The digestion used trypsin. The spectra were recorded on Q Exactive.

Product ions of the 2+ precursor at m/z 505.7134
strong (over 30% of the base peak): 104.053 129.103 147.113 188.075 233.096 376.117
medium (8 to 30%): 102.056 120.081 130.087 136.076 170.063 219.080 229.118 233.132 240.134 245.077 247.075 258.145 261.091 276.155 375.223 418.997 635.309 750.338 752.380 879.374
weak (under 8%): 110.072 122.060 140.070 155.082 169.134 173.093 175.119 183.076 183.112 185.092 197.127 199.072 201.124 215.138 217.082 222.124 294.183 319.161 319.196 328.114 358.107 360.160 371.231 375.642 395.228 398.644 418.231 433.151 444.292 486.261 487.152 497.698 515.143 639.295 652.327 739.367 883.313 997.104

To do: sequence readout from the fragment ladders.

Given a precursor m/z of 505.7134 and a charge of 2+, the neutral mass equals 1009.412 Da.

From the C-terminus, the y series, with water plus one proton (19.018) as its origin:
y1 147.113: +128.095 = K
y2 276.155: +129.042 = E
y3 375.223: +99.068 = V
y5 635.309: +260.086 = perhaps E + M (order unknown)
y6 750.338: +115.029 = D
y7 879.374: +129.036 = E
Step from the last y ion to MH+: 131.05 = M

The b ions, taken from the N-terminus, build up from a proton (1.007):
b2 261.091: +260.084 = perhaps E + M (order unknown)
b3 376.117: +115.026 = D

That gives MED[260.086 Da]VEK; these steps do not settle the rest.

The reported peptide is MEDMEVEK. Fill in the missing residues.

ME accounts for the 260.086 gap (calc. 260.083).
Its calculated mass is 1009.410 Da, and the precursor gives 1009.412.

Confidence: 0.99
Interpreted peaks:
102.06: immonium E
104.05: immonium M
129.10: y1-H2O
130.09: y1-NH3
147.11: y1
201.12: int. EV-CO
217.08: int. ED-CO
219.08: int. DM-CO
229.12: int. EV
233.10: a2
245.08: int. ED
247.08: int. DM
258.15: y2-H2O
261.09: b2
276.16: y2
358.11: b3-H2O
360.16: int. MEV
375.22: y3
376.12: b3
486.26: y4-H2O
635.31: y5
750.34: y6
879.37: y7